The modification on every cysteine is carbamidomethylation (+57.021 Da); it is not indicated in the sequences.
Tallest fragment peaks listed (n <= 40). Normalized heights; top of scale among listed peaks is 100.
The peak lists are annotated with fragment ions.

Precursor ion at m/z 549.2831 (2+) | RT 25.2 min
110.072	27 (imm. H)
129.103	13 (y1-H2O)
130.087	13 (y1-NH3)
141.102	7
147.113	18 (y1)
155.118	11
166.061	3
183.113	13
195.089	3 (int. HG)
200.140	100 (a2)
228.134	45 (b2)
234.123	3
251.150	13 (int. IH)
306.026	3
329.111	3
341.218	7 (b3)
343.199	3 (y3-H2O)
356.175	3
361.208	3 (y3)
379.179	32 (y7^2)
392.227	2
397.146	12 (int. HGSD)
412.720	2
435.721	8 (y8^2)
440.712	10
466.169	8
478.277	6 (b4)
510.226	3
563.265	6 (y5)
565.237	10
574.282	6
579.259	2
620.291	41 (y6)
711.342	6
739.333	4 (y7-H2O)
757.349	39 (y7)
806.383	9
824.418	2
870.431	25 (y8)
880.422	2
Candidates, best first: {"NIIHGSDS[Formyl]VK": "likely, 80%"}

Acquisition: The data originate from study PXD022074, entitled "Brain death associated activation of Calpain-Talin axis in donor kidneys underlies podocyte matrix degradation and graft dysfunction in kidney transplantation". Species: Homo sapiens. The sample: run type: fraction series; material: kidney cortex biopsy, pooled; fraction: gel slice 22. Peptides were produced with trypsin as the protease. Acquired on Q Exactive HF.